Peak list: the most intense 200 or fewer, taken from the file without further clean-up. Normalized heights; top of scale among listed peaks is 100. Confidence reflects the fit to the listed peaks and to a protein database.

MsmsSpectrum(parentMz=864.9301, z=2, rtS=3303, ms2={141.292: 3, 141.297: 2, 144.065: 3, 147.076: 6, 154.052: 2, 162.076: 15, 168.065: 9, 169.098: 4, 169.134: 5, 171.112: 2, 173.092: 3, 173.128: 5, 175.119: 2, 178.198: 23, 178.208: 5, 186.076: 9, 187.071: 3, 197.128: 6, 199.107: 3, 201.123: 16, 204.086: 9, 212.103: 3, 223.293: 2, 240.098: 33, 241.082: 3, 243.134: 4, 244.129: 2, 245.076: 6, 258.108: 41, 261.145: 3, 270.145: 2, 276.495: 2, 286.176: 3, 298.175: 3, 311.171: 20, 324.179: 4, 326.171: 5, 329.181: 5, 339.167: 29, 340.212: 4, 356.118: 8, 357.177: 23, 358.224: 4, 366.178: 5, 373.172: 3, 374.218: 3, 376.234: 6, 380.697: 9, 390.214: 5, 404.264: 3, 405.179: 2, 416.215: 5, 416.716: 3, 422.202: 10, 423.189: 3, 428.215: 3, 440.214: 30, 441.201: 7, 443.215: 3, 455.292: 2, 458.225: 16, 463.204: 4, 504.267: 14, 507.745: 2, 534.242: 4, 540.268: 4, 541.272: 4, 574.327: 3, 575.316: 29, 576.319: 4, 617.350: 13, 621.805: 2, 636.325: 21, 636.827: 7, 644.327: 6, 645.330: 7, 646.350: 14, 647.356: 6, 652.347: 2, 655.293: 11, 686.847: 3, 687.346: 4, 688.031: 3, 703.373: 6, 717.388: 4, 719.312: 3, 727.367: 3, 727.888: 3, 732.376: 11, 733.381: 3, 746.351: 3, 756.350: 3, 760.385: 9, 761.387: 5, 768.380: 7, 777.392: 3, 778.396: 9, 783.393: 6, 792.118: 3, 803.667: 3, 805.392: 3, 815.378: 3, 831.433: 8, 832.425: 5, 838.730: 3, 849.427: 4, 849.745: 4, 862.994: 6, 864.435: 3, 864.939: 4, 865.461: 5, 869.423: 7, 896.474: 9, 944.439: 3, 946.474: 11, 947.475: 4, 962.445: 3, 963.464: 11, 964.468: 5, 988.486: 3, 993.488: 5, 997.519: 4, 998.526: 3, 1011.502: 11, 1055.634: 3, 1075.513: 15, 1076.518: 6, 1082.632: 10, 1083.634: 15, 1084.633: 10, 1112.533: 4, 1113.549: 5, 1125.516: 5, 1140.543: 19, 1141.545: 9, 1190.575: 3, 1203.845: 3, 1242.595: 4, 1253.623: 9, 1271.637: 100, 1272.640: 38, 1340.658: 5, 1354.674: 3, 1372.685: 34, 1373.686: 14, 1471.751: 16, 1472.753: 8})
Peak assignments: 261.145 (y2 +EL), 504.267 (y4 +KD), 617.350 (y5 +L), 732.376 (y6 +D), 946.474 (y8 +DV), 1075.513 (y9 +E), 1271.637 (y11 +PV), 636.325 (y11^2+), 1372.685 (y12 +T), 686.847 (y12^2+), 1471.751 (y13 +V), 258.108 (b2 +EQ), 357.177 (b3 +V), 458.225 (b4 +T), 783.393 (b7 +PVE), 243.134 (y2-18), 1253.623 (y11-18), 1354.674 (y12-18), 240.098 (b2-18), 241.082 (b2-17), 339.167 (b3-18), 440.214 (b4-18), 441.201 (b4-17), 329.181 (a3), 169.134 (int. PV-28), 171.112 (int. TP-28), 173.128 (int. VT-28), 197.128 (int. PV), 199.107 (int. TP), 201.123 (int. VT), 244.129 (int. KD), 245.076 (int. ED), 298.175 (int. VTP), 326.171 (int. PVE), 373.172 (int. KDE), 443.215 (int. VEDV), 540.268 (int. PVEDV), 655.293 (int. PVEDVD), 636.827 (y11^2+ isotope), 687.346 (y12^2+ isotope), 733.381 (y6 isotope), 947.475 (y8 isotope), 1076.518 (y9 isotope), 1272.640 (y11 isotope), 1373.686 (y12 isotope), 1472.753 (y13 isotope)
Likeliest peptide: EQVTPVEDVDLKDEL (0.99)
PTMs: none
Precursor mass error: -0.5 ppm
Bonds covered: 9 of 14
Protein match: Protein disulfide-isomerase (LOC112275022, A0A2K1IN50)
Order not fixed by the main ion series: E1-Q2, P5-V6, D8-V9, K12-D13, E14-L15

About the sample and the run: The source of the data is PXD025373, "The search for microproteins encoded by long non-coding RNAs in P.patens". Sampled organism(s): Physcomitrium patens. Conditions of this sample: material: gametophore; extract: endogenous peptides. Protease treatment was omitted before the peptides were measured. Note that the data were acquired on Q Exactive HF with HCD fragmentation.